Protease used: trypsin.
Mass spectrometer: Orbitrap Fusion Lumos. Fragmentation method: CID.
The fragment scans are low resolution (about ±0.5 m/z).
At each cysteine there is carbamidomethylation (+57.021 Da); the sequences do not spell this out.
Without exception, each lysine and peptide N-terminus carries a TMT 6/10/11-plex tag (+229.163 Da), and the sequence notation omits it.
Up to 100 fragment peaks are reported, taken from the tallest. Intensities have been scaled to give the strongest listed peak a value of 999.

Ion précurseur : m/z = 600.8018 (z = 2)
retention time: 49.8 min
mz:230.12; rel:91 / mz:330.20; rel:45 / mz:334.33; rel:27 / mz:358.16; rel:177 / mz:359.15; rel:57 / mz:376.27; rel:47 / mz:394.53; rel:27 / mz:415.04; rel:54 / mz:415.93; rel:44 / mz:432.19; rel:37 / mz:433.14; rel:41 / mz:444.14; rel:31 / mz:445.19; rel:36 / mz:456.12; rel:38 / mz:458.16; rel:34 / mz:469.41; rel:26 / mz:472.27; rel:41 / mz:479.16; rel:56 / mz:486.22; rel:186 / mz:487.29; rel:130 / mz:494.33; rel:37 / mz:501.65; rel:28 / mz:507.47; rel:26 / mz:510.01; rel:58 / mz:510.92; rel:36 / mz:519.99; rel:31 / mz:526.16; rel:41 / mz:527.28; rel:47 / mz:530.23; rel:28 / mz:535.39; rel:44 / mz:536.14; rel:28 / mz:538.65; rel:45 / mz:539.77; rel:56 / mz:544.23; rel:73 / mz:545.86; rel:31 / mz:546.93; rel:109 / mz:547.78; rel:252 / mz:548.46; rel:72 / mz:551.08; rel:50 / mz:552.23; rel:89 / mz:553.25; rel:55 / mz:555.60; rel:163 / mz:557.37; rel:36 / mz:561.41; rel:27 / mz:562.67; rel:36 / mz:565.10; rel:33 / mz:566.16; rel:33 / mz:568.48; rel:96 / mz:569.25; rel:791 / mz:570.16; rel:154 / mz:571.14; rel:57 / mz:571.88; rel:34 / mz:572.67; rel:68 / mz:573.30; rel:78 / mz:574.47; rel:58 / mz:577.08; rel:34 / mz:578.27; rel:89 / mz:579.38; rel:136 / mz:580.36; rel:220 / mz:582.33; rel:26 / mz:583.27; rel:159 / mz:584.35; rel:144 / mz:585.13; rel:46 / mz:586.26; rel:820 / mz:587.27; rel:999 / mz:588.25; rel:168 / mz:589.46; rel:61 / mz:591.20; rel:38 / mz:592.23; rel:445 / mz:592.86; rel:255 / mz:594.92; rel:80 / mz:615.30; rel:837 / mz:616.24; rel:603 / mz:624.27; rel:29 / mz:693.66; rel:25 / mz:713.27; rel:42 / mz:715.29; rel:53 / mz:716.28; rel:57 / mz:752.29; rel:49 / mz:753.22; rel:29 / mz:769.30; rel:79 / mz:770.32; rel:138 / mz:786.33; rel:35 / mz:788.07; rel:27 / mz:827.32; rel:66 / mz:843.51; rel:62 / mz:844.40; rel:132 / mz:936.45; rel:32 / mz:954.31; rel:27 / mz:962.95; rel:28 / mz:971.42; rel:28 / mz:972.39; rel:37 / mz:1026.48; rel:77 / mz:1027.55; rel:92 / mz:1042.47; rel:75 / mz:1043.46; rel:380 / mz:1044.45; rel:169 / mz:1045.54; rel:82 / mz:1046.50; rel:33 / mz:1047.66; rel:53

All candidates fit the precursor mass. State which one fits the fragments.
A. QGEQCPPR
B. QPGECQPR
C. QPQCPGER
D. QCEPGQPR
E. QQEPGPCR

E - QQEPGPCR.

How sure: 0.95
Peak labels: 587.27 is a3 | 615.30 is b3 | 586.26 is y5 | 569.25 is y5-17 | 592.23 is p-18^2 | 486.22 is b2 | 358.16 is b1 | 570.16 is y5-17 13C | 769.30 is b5 | 1026.48 is b7 | 359.15 is b1 13C | 715.29 is y6 | 752.29 is b5-17 | 330.20 is a1 | 432.19 is y3 | 458.16 is a2 | 753.22 is b5-17 13C